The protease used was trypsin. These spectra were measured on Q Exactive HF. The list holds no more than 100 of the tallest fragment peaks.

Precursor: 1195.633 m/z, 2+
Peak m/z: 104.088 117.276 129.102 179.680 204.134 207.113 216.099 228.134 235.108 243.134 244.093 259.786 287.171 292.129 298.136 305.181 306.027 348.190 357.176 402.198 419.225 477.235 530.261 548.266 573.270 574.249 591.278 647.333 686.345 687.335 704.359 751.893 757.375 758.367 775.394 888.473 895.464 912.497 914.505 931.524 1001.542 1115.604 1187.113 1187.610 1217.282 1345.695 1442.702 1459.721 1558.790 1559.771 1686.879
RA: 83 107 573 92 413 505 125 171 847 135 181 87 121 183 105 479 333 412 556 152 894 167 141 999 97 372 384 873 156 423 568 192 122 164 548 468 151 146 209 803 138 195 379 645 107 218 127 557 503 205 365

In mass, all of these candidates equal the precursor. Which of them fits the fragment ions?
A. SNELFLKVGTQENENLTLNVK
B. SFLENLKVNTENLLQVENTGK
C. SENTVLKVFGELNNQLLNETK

Option B: SFLENLKVNTENLLQVENTGK. Matching the b and y ions to the spectrum gives 6 for A, 19 for B and 0 for C.

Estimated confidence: 0.99
Fragment annotation: y1-18 (129.10), y2 (204.13), a2 (207.11), internal NT (216.10), internal NL (228.13), b2 (235.11), internal LE (243.13), internal EN (244.09), y3-18 (287.17), y3 (305.18), b3 (348.19), internal LEN (357.18), y4-17 (402.20), y4 (419.23), b4 (477.24), y5-18 (530.26), y5 (548.27), b5-18 (573.27), b5-17 (574.25), b5 (591.28), y6 (647.33), b6-18 (686.35), b6-17 (687.34), b6 (704.36), b13(2+) (751.89), y7-18 (757.38), y7-17 (758.37), y7 (775.39), y8 (888.47), b8-17 (914.51), b8 (931.52), y10 (1115.60), prec-17(2+) (1187.11), prec-17(2+) isotope (1187.61), y12 (1345.70), y13-17 (1442.70), y13 (1459.72), y14 (1558.79), y15 (1686.88)